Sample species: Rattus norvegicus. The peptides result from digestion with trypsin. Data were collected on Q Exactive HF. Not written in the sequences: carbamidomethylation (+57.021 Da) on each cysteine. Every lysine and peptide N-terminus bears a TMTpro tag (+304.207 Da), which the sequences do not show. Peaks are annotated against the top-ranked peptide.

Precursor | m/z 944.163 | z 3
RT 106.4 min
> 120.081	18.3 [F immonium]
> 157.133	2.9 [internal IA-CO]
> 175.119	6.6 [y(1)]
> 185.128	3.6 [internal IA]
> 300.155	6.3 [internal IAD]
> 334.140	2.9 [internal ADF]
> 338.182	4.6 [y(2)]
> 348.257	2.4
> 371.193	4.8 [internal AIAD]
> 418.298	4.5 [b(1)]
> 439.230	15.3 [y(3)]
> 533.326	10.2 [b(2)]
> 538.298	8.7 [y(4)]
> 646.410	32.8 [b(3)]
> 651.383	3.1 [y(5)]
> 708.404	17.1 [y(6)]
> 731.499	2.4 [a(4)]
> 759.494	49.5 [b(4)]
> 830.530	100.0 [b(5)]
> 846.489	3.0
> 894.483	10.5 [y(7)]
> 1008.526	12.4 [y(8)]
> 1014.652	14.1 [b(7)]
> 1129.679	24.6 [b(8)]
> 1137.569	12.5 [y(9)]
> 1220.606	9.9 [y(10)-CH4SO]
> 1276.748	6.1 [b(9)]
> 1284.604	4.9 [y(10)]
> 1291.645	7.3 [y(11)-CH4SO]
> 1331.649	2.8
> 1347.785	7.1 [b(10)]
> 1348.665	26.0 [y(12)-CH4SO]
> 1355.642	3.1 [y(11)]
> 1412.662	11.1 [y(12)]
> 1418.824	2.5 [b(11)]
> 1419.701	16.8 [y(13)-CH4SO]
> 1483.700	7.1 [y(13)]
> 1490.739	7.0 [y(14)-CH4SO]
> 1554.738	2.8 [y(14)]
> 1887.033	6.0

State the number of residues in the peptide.
It contains 23 residues.

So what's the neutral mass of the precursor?
Neutral mass = 3 × (m/z − 1.00728) = 2829.467 Da.

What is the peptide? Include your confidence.
IDLIAIADFAAGAM(+15.99)ENWGLVTYR
Assignment confidence: 99%

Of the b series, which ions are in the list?
b1, b2, b3, b4, b5, b7, b8, b9, b10 and b11.

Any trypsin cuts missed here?
None.

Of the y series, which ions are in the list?
y1, y2, y3, y4, y5, y6, y7, y8, y9, y10, y11, y12, y13 and y14.